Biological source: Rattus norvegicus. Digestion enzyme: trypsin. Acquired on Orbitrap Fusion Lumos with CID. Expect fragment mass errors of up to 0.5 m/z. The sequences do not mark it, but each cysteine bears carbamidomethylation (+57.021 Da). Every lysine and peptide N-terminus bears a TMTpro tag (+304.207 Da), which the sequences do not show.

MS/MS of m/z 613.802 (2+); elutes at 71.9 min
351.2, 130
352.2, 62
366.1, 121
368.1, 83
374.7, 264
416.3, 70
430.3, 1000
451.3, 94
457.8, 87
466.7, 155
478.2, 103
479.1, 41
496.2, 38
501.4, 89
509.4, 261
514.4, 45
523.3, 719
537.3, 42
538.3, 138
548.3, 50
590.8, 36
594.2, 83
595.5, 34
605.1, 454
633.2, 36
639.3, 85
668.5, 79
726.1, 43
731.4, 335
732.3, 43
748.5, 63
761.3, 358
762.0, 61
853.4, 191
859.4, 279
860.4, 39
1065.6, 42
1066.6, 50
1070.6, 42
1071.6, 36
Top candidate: TMGHQWY [almost certain]
Modifications: only the fixed ones
Monoisotopic mass: 1225.5875 Da
Share of listed intensity explained: 59%
Bond coverage: 5 of 6
Measured neutral mass: 1225.589 Da
Order taken from the database: T1-M2
Labelled peaks: 430.3 -> b5^2+, 523.3 -> b6^2+, 605.1 -> precursor-H2O^2+, 731.4 -> b4, 859.4 -> b5, 509.4 -> a2, 478.2 -> y3-H2O, 594.2 -> b3, 368.1 -> y2, 732.3 -> b4 M+1, 537.3 -> b2, 860.4 -> b5 M+1, 496.2 -> y3, 633.2 -> y4